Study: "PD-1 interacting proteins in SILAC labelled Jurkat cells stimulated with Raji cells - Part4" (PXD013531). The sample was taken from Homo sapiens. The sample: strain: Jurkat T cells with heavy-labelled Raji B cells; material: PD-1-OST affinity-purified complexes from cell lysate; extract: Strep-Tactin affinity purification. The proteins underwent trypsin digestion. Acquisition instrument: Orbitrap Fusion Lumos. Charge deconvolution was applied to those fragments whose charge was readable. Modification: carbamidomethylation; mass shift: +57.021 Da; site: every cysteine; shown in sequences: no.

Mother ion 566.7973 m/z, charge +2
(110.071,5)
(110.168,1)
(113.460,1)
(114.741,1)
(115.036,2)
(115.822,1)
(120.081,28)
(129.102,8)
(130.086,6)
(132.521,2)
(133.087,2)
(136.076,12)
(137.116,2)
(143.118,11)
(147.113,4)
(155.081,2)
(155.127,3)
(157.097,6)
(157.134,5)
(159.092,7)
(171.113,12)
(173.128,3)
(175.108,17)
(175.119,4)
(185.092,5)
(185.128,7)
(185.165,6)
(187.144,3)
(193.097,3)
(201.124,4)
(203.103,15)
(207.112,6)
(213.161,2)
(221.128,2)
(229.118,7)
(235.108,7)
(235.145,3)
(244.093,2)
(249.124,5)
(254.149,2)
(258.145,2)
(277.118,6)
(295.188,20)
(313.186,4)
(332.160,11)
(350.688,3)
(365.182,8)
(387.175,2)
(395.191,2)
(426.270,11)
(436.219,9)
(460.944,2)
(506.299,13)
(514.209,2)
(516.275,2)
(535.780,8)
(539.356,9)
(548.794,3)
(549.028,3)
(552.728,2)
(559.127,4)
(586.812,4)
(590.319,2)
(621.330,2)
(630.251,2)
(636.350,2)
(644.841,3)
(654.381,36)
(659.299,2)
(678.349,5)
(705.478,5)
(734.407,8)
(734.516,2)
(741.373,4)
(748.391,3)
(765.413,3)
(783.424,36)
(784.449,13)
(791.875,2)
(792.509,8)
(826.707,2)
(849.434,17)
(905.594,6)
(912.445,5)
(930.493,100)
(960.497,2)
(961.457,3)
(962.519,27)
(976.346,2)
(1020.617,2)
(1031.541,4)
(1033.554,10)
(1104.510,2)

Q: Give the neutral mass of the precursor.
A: Applying (m/z − 1.00728) × 2 yields 1131.580 Da.

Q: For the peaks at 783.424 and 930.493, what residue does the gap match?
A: The peaks are 147.069 apart, matching phenylalanine (F) with residue mass 147.068.

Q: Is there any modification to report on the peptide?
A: Yes. What should be reported: a heavy SILAC label on R9.

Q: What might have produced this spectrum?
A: TTFEDLIQR[+10.0083] - almost certain

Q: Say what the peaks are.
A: [(120.081, "F immonium"), (175.108, "a2"), (185.092, "b2-H2O"), (185.128, "y1"), (201.124, "internal-DL-CO"), (203.103, "b2"), (221.128, "internal-TF-CO"), (229.118, "internal-DL"), (249.124, "internal-TF"), (277.118, "internal-FE"), (313.186, "y2"), (332.160, "b3-H2O"), (426.270, "y3"), (516.275, "y8²⁺"), (539.356, "y4"), (654.381, "y5"), (765.413, "y6-H2O"), (783.424, "y6"), (930.493, "y7"), (1031.541, "y8")]

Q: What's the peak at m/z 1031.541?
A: m/z 1031.541 corresponds to y8, i.e. the last 8 residues (TFEDLIQR), charge 1+.

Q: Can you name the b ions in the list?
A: b2.